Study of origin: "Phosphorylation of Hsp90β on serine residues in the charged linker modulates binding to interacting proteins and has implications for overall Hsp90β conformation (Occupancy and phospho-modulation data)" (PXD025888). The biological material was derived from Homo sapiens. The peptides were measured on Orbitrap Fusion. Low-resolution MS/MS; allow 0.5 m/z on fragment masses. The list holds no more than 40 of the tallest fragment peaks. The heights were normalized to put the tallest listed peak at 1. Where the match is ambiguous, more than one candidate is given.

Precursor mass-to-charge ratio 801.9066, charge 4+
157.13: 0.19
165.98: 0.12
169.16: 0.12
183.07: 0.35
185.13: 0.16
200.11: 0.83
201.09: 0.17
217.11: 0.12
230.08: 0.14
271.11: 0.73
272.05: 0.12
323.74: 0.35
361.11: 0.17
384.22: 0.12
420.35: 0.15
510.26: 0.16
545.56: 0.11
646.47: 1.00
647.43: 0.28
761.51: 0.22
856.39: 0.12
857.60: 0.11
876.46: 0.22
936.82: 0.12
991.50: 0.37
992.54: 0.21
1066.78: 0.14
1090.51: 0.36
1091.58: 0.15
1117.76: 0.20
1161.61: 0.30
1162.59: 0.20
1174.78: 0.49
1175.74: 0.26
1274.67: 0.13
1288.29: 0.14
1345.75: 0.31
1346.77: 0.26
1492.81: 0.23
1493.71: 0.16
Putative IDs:
1. AQALMDNIDTFIEHLFALAVDDDPEVR[+10.0083]K[+8.0142], 0.99
Modified residues: a heavy SILAC label on R27 and a heavy SILAC label on K28; Elemental formula: C129[13C]12H220N30[15N]6O46S; Mass error: +1.4 ppm; Intensity explained: 78%; Backbone bonds with an ion: 17 of 27; Protein match: Transportin-2 (TNPO2, O14787); Residues: 204-231; Protein's organism: Homo sapiens
Annotated peaks:
y5 646.47
b2 200.11
b3 271.11
y20++ 1174.78
y8 991.50
y9 1090.51
y5++ 323.74
b2-NH3 183.07
y12 1345.75
y10 1161.61
y5 13C 647.43
y12 13C 1346.77
y13 1492.81
y7 876.46
y6 761.51
y8 13C 992.54
y10 13C 1162.59
y13 13C 1493.71
y9 13C 1091.58
y3 420.35
y22++ 1288.29
y18++ 1066.78
y11 1274.67
y16++ 936.82
b4 384.22